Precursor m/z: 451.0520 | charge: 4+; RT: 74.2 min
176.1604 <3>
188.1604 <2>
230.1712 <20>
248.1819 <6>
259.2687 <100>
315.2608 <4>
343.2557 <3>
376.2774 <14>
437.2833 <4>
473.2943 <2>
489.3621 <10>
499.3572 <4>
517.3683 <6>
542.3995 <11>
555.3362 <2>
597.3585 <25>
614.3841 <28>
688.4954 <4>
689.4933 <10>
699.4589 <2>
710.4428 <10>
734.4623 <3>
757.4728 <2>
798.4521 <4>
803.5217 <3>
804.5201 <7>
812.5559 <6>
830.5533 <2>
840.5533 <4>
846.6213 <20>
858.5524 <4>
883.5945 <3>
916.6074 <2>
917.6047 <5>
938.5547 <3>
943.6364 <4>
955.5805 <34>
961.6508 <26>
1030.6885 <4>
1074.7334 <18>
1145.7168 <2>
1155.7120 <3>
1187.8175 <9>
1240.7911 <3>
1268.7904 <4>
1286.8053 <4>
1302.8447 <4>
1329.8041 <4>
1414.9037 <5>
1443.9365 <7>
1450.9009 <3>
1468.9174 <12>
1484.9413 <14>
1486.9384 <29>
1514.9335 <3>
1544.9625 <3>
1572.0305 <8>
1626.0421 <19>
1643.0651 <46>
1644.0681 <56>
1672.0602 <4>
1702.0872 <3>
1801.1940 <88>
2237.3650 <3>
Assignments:
mz,ion
376.2774,y1
489.3621,y2
846.6213,y3
961.6508,y4
1074.7334,y5
1187.8175,y6
1302.8447,y7
343.2557,b1
499.3572,b2
614.3841,b3
840.5533,b5
955.5805,b6
943.6364,y4-H2O
597.3585,b3-NH3
710.4428,b4-NH3
938.5547,b6-NH3
315.2608,a1
812.5559,a5
1801.1940,precursor
699.4589,int(IIDK(+229.16))
230.1712,intact tag
Match: (+229.16)-IRDIIDK(+229.16)LK(+229.16)
Confidence: very strong
PTMs: a TMT 6/10/11-plex tag on the N-terminus, a TMT 6/10/11-plex tag on K7 and a TMT 6/10/11-plex tag on K9
Monoisotopic mass: 1800.1805 Da
Mass error: -0.9 ppm
Bond coverage: 8 of 8
From protein: Small ribosomal subunit protein uS13 (rpsM, P20282)
Residues: 56-64
Order taken from the database: none

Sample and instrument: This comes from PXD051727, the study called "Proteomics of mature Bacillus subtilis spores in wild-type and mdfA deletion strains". Species of origin: Bacillus subtilis PY79. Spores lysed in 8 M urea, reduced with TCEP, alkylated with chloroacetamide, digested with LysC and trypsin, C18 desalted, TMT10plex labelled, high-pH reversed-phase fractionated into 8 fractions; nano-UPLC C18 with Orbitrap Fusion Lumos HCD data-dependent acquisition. Sample details: strain: PY79; material: mature spores; extract: high pH reversed-phase peptide fraction; fraction: 8. The protease used was trypsin.